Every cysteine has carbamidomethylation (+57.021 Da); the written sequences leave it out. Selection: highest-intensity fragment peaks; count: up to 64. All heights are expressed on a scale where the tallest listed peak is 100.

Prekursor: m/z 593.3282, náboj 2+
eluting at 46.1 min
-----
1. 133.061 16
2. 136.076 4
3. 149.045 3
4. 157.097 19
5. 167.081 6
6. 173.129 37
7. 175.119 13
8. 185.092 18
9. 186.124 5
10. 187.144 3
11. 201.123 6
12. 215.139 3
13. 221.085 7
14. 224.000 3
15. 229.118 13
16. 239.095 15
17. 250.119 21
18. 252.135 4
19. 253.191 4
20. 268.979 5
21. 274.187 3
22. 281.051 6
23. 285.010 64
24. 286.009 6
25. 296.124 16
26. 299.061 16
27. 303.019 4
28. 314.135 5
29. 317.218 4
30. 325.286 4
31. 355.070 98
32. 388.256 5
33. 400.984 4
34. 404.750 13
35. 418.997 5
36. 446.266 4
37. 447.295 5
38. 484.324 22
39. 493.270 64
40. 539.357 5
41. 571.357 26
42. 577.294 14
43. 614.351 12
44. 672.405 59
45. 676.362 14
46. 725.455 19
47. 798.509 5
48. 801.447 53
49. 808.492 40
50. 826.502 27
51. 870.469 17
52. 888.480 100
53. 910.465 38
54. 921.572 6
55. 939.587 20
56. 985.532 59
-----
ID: SLPSETSPLVR
Match confidence: very high, 99%
Not ruled out: nothing close
PTMs: none; Chemical formula: C51H88N14O18; Matched intensity: 49%; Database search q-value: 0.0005; Taxon: Mus musculus; Observed mass: 1184.642 Da; Peptide ends: one end was not made by the enzyme
Peak identities:
157.097  int(PS-CO)
167.081  int(PS-H2O)
173.129  a2
175.119  y1
185.092  int(PS)
201.123  b2
274.187  y2
296.124  int(PSE-H2O)
314.135  int(PSE)
484.324  y4
493.270  y9²⁺
571.357  y5
672.405  y6
801.447  y7
870.469  y8-H2O
888.480  y8
985.532  y9

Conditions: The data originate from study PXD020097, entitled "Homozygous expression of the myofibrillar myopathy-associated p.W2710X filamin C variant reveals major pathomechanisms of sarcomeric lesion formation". The sample is from Mus musculus. Recorded for this sample: material: soleus muscle fiber sarcoplasm, laser-microdissected; extract: tryptic digest. Protease: trypsin. Note that the instrument was Q Exactive.